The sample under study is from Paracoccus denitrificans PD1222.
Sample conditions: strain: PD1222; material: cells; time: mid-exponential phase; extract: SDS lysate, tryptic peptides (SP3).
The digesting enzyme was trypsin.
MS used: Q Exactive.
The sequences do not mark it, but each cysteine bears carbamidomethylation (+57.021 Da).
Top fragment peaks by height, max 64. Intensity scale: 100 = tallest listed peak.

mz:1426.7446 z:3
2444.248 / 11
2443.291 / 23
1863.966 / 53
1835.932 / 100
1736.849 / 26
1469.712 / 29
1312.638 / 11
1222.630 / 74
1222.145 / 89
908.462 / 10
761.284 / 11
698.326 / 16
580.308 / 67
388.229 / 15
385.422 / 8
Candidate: VENAHFPISPETFPGIVPPGTNIPLVELEDTTTYTIGVGR [about even]
Precursor neutral mass: 4277.212 Da
Peak identities:
y4+ 388.229
int(PPGTNI) 580.308
b6+ 698.326
b8+ 908.462
y23++ 1222.145
y12+ 1312.638
b13+ 1469.712
b16+ 1736.849
b17+ 1835.932
y17+ 1863.966
y23+ 2443.291